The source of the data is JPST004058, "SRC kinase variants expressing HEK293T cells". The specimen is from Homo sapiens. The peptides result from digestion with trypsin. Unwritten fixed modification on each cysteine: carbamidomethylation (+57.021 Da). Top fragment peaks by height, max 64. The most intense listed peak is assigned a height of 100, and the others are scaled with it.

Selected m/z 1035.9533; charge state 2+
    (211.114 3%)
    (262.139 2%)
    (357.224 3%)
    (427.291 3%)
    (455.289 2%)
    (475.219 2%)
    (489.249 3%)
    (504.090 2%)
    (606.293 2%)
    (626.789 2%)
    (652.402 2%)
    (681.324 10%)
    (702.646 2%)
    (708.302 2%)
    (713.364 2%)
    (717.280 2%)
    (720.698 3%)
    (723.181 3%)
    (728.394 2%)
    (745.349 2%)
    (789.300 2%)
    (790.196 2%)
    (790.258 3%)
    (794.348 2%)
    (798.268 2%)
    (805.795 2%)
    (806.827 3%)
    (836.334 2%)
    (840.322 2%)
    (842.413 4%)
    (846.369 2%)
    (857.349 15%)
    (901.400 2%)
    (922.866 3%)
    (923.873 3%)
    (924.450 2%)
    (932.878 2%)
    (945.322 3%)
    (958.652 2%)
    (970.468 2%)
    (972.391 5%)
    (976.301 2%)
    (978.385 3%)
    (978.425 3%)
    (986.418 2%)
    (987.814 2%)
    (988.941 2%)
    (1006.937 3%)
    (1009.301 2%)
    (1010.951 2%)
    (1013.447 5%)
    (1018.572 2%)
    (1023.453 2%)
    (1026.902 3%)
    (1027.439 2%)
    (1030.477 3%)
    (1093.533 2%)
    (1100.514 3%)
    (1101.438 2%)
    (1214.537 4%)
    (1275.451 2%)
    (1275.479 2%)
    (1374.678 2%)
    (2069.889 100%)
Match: IIEVEEEQEDPY[Phospho]LNDR
Estimated probability: 0.90
Modifications: phosphorylation on Y12
Precursor mass error: +4.3 ppm
Explained intensity: 17%
Protein match: Fibulin-1 (FBLN1, P23142)
Organism: Homo sapiens
Neutral mass: 2069.892 Da
Order taken from the database: E3-V4, P11-R16
Fragment annotation: y6 = 857.35 | y7 = 972.39 | b7 = 842.41 | b10 = 1214.54 | a4 = 427.29 | y14^2 = 922.87 | b8 = 970.47 | b6 = 713.36 | precursor-NH3^2 = 1027.44 | y6-NH3 = 840.32 | y8 = 1101.44 | b4 = 455.29